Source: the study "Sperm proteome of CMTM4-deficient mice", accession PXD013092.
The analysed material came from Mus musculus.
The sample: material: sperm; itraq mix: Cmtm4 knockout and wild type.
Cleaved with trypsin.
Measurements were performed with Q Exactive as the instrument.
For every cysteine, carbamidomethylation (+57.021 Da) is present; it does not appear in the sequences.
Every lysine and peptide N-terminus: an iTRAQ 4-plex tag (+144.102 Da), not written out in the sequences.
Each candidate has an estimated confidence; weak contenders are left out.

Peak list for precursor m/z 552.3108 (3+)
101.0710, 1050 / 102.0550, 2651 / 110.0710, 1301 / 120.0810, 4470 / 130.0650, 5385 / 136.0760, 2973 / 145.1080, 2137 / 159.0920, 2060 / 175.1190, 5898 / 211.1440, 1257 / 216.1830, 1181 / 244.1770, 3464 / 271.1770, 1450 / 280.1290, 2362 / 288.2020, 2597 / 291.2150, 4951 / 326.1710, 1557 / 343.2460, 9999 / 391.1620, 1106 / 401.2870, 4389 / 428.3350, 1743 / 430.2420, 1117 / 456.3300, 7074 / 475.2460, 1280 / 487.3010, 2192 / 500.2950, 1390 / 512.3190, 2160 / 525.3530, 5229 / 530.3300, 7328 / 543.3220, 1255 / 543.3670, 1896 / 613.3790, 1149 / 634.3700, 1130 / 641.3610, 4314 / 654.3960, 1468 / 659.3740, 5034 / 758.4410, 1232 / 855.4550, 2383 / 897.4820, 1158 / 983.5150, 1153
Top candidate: VVISEQN[-17.0265]VEELLR
Conf.: 0.65
Other possibilities: VVISEQ[-17.0265]NVEELLR, 0.10
Neutral mass: 1653.911 Da
Interpreted peaks under the best match:
- b2, 343.2460
- y4, 530.3300
- b3, 456.3300
- y1, 175.1190
- b4-H2O, 525.3530
- y5, 659.3740
- y3, 401.2870
- y5-H2O, 641.3610
- b1, 244.1770
- Imm-E, 102.0550
- y2, 288.2020
- y7, 855.4550
- y4-H2O, 512.3190
- whole tag, 145.1080
- b4, 543.3670
- a3, 428.3350
- b5-H2O, 654.3960
- y2-NH3, 271.1770
- y6, 758.4410
- a1, 216.1830
- b7, 897.4820
- y8, 983.5150
- Imm-Q, 101.0710